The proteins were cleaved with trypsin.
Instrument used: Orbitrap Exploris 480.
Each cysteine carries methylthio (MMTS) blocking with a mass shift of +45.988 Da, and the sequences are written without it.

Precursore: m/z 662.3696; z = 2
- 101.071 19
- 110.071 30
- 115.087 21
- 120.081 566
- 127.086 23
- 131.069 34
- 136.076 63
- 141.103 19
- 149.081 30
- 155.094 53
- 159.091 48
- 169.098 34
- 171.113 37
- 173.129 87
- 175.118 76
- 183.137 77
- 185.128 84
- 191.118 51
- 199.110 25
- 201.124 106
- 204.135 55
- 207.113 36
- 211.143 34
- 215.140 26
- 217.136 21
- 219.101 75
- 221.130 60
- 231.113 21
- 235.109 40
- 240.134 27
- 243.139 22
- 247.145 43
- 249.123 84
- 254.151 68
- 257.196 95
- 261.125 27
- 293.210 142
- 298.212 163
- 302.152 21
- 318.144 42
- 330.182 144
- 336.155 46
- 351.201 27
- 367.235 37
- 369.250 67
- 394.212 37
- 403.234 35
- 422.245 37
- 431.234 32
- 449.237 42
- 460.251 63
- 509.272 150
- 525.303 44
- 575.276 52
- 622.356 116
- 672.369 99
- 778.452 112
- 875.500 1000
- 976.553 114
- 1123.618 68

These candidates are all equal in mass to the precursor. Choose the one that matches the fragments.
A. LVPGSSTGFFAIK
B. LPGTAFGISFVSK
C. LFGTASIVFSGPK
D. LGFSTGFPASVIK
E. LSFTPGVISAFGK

E, LSFTPGVISAFGK.

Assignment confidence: high, 99%
Annotated peaks: 120.081 = Imm-F, 171.113 = int(TP-CO), 173.129 = a2, 199.110 = int(TP), 201.124 = b2, 204.135 = y2, 207.113 = int(SF-CO), 221.130 = int(FT-CO), 231.113 = int(FT-H2O), 235.109 = int(SF), 249.123 = int(FT), 254.151 = int(PGV), 318.144 = int(SFT-H2O), 330.182 = b3-H2O, 336.155 = int(SFT), 351.201 = y3, 367.235 = int(PGVI), 422.245 = y4, 431.234 = b4-H2O, 449.237 = b4, 509.272 = y5, 525.303 = int(PGVISA), 622.356 = y6, 778.452 = y8, 875.500 = y9, 976.553 = y10, 1123.618 = y11